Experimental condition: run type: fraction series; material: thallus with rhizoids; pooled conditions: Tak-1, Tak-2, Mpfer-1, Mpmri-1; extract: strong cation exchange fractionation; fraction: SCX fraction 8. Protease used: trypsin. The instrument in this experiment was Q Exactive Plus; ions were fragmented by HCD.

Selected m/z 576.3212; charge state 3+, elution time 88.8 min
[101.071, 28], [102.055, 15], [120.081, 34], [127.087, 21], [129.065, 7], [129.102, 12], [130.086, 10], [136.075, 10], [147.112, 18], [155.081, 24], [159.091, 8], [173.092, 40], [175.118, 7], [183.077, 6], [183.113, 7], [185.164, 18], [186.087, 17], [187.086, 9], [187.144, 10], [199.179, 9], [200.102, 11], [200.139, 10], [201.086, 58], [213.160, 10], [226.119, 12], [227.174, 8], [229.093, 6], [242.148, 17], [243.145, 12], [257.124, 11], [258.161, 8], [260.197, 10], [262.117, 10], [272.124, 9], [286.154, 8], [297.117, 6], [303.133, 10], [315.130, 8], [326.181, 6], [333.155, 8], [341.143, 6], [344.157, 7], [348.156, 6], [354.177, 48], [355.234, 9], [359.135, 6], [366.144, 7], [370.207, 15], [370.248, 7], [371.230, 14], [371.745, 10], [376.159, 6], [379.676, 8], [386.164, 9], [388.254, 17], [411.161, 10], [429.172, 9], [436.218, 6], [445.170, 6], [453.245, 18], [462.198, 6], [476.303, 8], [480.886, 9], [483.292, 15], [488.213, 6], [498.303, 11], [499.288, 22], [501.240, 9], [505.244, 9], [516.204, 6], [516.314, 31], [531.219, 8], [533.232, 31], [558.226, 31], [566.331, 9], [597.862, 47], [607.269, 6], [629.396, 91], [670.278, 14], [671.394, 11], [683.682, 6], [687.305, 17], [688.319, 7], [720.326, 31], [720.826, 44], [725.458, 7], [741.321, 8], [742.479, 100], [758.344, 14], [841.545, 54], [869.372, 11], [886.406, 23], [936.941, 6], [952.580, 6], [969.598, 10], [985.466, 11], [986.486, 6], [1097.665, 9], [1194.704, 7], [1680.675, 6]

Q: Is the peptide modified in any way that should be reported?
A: Negative.

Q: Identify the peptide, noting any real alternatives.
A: AEANFPGAQVILQQLK
Conf.: very strong, 99%

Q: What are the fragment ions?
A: 147.112 [y1], 260.197 [y2], 388.254 [y3], 516.314 [y4], 629.396 [y5], 742.479 [y6], 371.745 [y6 2+], 841.545 [y7], 969.598 [y8], 1097.665 [y10], 1194.704 [y11], 597.862 [y11 2+], 671.394 [y12 2+], 201.086 [b2], 272.124 [b3], 386.164 [b4], 533.232 [b5], 687.305 [b7], 758.344 [b8], 886.406 [b9], 985.466 [b10], 129.102 [y1-H2O], 130.086 [y1-NH3], 371.230 [y3-NH3], 498.303 [y4-H2O], 499.288 [y4-NH3], 725.458 [y6-NH3], 952.580 [y8-NH3], 183.077 [b2-H2O], 516.204 [b5-NH3], 670.278 [b7-NH3], 741.321 [b8-NH3], 869.372 [b9-NH3], 173.092 [a2], 127.087 [internal PG-CO], 129.065 [internal GA], 155.081 [internal PG], 185.164 [internal VI-CO], 186.087 [internal AN], 199.179 [internal IL-CO], 200.102 [internal AQ], 213.160 [internal VI], 226.119 [internal PGA], 227.174 [internal IL], 242.148 [internal LQ], 257.124 [internal QQ], 262.117 [internal NF], 297.117 [internal EAN-H2O], 315.130 [internal EAN], 333.155 [internal ANF], 354.177 [internal PGAQ], 355.234 [internal ILQ], 370.207 [internal LQQ], 453.245 [internal PGAQV], 462.198 [internal EANF], 483.292 [internal ILQQ], 566.331 [internal PGAQVI], 101.071 [Imm-Q], 102.055 [Imm-E], 120.081 [Imm-F]

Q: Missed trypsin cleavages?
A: None.

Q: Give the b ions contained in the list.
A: b2, b3, b4, b5, b7, b8, b9 and b10.

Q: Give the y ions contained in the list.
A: y1, y2, y3, y4, y5, y6, y7, y8, y10, y11 and y12.